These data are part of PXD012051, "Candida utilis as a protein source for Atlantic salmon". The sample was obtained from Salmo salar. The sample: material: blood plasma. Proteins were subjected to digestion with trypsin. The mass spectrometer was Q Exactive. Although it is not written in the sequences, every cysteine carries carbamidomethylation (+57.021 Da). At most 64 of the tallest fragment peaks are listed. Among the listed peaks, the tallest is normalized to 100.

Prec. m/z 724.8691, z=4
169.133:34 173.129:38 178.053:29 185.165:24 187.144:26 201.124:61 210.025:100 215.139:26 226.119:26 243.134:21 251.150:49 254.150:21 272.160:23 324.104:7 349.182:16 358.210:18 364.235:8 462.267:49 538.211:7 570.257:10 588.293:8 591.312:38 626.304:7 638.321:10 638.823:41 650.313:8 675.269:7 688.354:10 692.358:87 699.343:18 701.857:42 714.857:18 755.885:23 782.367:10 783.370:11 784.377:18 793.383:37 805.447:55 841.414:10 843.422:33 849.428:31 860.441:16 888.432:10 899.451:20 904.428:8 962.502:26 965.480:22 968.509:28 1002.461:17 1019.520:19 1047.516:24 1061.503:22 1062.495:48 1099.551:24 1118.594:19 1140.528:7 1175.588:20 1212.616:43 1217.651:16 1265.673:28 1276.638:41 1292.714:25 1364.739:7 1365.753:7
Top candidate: SSLFVDRVDAKDDHVLMYLTELSSR - 90%
Monoisotopic mass: 2895.4437 Da
Share of listed intensity explained: 27%
Backbone bonds with an ion: 10 of 24
Source protein: Alpha-2-macroglobulin (LOC106580921, A0A1S3NRT6)
Organism: Salmo salar
Assignments: 349.182 y(3), 462.267 y(4), 591.312 y(5), 692.358 y(6), 784.377 b(14)-H2O++, 793.383 b(14)++, 805.447 y(7), 899.451 b(16)++, 968.509 y(8), 1019.520 b(9), 1099.551 y(9), 1212.616 y(10)